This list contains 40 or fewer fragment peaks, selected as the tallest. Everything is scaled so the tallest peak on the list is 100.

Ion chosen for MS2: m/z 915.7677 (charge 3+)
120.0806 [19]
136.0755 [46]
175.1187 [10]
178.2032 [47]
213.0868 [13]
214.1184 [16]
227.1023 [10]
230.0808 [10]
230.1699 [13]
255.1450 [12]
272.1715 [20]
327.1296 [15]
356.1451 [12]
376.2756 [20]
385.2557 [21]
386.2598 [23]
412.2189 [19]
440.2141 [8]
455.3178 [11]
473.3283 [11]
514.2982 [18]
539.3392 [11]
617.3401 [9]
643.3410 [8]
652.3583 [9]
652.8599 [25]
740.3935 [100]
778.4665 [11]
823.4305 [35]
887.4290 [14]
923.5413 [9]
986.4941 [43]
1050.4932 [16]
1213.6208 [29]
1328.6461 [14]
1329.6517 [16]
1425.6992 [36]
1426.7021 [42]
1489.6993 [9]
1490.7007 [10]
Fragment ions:
175.1187,y1 +R
272.1715,y2 +P
385.2557,y3 +L
514.2982,y4 +E
643.3410,y5 +E
740.3935,y6 +P
887.4290,y7 +M[Oxidation]
1050.4932,y8 +Y
1489.6993,y13
214.1184,b2 +VN
255.1450,y2-17
823.4305,y7-64
986.4941,y8-64
1213.6208,y11-64
1328.6461,y12-64
1425.6992,y13-64
327.1296,PDGG internal
356.1451,PEE internal
440.2141,PDGGL internal
120.0806,imm F
136.0755,imm Y
1329.6517,y12-64 13C
1426.7021,y13-64 13C
1490.7007,y13 13C
Candidate: VNFEGALFSGYAPDGGLYM[Oxidation]PEELPR
Match probability: 90%
Also possible: n/a
Mods: oxidation on M19
Intensity explained: 69%
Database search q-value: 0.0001
Species: Mus musculus
Order taken from the database: V1-N2, F3-A12, P13-L17

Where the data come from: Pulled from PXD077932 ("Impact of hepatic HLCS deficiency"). Sample from Mus musculus. Sample details: run type: fraction series; material: liver; genotype: Hlcs floxed; time: 24 h fasted; tmt mix: eGFP-injected control and iCre-injected Hlcs liver knockout; fraction: 16. Proteolysis: trypsin. How were the spectra acquired? On Orbitrap Fusion Lumos, using HCD.